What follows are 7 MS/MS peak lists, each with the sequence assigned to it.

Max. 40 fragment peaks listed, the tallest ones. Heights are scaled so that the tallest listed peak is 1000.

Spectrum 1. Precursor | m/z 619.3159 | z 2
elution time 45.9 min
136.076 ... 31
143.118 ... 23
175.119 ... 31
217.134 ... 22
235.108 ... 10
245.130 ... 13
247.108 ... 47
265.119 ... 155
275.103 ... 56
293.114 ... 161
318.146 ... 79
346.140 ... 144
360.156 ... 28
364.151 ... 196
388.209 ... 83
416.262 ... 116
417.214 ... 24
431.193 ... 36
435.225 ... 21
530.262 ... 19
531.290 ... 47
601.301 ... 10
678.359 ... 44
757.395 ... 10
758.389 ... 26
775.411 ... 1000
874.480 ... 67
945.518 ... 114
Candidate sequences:
1. EYAVPFDAVAR [0.99]
Theoretical neutral mass: 1236.6139 Da
Precursor error: +2.7 ppm
Organism: Homo sapiens
Annotation: y7 (775.411), b3 (364.151), b2 (293.114), a2 (265.119), b3-H2O (346.140), y4 (416.262), y9 (945.518), y7++ (388.209), y8 (874.480), b2-H2O (275.103), y5 (531.290), y6 (678.359), PFDA internal (431.193), y1 (175.119), imm(Y) (136.076), PFD internal (360.156), y7-NH3 (758.389), PF-CO internal (217.134), PFDAV internal (530.262), PF internal (245.130), PFDAVA internal (601.301), y7-H2O (757.395), YA internal (235.108)

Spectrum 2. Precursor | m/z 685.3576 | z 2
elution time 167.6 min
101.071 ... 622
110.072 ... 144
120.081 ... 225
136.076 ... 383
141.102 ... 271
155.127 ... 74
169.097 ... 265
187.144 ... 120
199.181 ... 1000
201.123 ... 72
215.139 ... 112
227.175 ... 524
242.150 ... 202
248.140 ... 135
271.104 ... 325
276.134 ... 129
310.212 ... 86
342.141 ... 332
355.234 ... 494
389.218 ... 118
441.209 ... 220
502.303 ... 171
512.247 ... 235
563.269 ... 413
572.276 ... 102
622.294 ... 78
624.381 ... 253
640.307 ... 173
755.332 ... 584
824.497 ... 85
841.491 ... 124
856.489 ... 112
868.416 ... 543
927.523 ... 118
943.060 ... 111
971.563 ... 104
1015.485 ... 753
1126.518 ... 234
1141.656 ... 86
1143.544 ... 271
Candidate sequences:
1. LLQFLDQAVAHD [0.99]
Theoretical neutral mass: 1368.7038 Da
Precursor error: -2.3 ppm
Organism: Homo sapiens
Annotation: a2 (199.181), y9 (1015.485), imm(Q) (101.071), y7 (755.332), y8 (868.416), b2 (227.175), b3 (355.234), y10-H2O++ (563.269), y3 (342.141), y2 (271.104), y10 (1143.544), y5 (512.247), y10-NH3 (1126.518), imm(F) (120.081), y4 (441.209), LQ internal (242.150), y6 (640.307), b4 (502.303), imm(H) (110.072), QF-CO internal (248.140), QF internal (276.134), LQF internal (389.218), y10++ (572.276), y6-H2O (622.294)

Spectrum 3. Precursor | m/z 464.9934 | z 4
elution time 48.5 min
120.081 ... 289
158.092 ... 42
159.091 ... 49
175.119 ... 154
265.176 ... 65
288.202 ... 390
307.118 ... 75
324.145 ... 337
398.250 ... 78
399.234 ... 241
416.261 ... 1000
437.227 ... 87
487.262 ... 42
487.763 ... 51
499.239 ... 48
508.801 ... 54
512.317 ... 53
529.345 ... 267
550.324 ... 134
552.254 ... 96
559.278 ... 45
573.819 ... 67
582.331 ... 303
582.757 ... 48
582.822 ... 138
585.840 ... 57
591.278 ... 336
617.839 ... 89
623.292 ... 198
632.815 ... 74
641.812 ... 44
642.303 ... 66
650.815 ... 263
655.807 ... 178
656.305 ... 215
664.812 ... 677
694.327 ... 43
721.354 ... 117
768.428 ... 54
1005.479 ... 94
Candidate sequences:
1. WHLDAAM[+15.9949]RPSFLQLR [0.99]
Theoretical neutral mass: 1855.9516 Da
Precursor error: -3.8 ppm
Organism: Homo sapiens
Annotation: y3 (416.261), b11++ (664.812), y2 (288.202), b2 (324.145), b10++ (591.278), imm(F) (120.081), y4 (529.345), y3-NH3 (399.234), b11-NH3++ (656.305), b5 (623.292), b11-H2O++ (655.807), y1 (175.119), b12++ (721.354), b4 (552.254), y10++ (617.839), b3 (437.227), y3-H2O (398.250), y4++ (265.176), y10-CH4SO++ (585.840), y8++ (508.801), y4-NH3 (512.317), imm(W) (159.091), b8++ (499.239), b6 (694.327), y1-NH3 (158.092)

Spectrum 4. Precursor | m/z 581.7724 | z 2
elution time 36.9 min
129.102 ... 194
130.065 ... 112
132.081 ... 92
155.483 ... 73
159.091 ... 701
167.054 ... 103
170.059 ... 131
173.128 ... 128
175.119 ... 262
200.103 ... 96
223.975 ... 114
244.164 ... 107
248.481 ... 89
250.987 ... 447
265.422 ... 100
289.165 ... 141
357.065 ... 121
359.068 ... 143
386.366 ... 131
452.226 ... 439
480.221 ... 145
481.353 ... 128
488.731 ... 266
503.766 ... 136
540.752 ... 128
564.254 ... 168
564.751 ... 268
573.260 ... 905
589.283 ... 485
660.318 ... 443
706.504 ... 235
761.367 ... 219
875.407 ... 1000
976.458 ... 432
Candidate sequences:
1. WTNTAHYNR [0.99]
Theoretical neutral mass: 1161.5316 Da
Precursor error: -1.1 ppm
Organism: Homo sapiens
Annotation: y7 (875.407), p-NH3++ (573.260), imm(W) (159.091), y4 (589.283), y5 (660.318), y3 (452.226), y8 (976.458), y8++ (488.731), y1 (175.119), y6 (761.367), y8-NH3++ (480.221), y2 (289.165)

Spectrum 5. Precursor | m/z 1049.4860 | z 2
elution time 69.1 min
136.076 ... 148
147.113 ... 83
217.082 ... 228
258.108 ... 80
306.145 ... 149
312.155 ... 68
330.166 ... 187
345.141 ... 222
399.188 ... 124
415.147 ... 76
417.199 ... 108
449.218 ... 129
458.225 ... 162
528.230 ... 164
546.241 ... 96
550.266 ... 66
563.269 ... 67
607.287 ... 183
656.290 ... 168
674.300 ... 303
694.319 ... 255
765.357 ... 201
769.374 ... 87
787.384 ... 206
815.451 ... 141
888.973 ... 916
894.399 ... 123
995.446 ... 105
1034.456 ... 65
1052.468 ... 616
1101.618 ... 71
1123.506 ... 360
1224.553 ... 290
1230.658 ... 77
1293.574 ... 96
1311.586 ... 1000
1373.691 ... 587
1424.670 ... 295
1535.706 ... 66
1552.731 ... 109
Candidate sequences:
1. TDLSEQISTAGTEASGTGNMK [0.99]
Theoretical neutral mass: 2096.9532 Da
Precursor error: +2.0 ppm
Organism: Homo sapiens
Annotation: y14 (1311.586), y11 (1052.468), y12 (1123.506), b6 (674.300), y15 (1424.670), y13 (1224.553), y7 (694.319), b2 (217.082), SEQ internal (345.141), b7 (787.384), y8 (765.357), b3 (330.166), y6 (607.287), y14++ (656.290), b5-H2O (528.230), LSEQ internal (458.225), y4 (449.218), b4-H2O (399.188), y9 (894.399), y16 (1552.731), b4 (417.199), y10 (995.446), y14-H2O (1293.574), b5 (546.241), b7-H2O (769.374), y1 (147.113), EQ internal (258.108), b3-H2O (312.155), y5 (550.266), y16-NH3 (1535.706), y11-H2O (1034.456)

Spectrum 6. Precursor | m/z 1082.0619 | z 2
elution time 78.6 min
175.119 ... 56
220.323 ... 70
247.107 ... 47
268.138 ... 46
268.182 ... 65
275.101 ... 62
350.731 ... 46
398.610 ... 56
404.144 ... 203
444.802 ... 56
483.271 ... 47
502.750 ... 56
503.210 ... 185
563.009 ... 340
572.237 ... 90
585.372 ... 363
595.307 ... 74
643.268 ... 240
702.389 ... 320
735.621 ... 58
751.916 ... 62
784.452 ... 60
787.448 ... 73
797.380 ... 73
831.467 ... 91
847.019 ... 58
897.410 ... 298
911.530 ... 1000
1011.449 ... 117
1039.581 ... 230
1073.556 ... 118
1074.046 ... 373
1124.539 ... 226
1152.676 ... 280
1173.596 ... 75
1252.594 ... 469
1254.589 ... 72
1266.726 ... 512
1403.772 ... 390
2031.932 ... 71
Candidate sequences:
1. [-17.0265]-QYEVSAVHNLQPTQPSLIR [0.99]
Theoretical neutral mass: 2162.1120 Da
Precursor error: -1.3 ppm
Organism: Homo sapiens
Annotation: y8 (911.530), y11 (1266.726), b11 (1252.594), y12 (1403.772), y5 (585.372), y12++ (702.389), b8 (897.410), y10 (1152.676), b6-H2O (643.268), y9 (1039.581), b10 (1124.539), b3 (404.144), b4 (503.210), p-NH3++ (1073.556), b9 (1011.449), b5-H2O (572.237), y14++ (787.448), y13++ (751.916), b2 (275.101), y1 (175.119), a2 (247.107)

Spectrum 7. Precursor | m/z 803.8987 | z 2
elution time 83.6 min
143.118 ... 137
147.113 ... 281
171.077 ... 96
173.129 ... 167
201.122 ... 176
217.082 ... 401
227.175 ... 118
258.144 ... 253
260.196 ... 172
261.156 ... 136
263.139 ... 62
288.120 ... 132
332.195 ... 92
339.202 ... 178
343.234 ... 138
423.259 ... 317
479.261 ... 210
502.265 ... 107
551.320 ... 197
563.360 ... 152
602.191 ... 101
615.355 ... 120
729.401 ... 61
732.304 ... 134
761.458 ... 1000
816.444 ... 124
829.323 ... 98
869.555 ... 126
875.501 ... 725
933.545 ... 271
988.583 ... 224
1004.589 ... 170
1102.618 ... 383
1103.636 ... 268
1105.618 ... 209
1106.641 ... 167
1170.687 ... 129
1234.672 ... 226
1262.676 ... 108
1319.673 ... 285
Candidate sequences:
1. TDAGC[+57.0215]NLNPLQYIK [0.99]
Theoretical neutral mass: 1605.7821 Da
Precursor error: +0.5 ppm
Organism: Homo sapiens
Annotation: y6 (761.458), y7 (875.501), b2 (217.082), y9 (1102.618), y3 (423.259), y11 (1319.673), y1 (147.113), y8 (988.583), y4 (551.320), PLQ internal (339.202), y2 (260.196), b7 (732.304), b3 (288.120), PLQY internal (502.265), b6-NH3 (602.191), b8-NH3 (829.323)

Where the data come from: Species: Homo sapiens. Note that fragmentation was by HCD.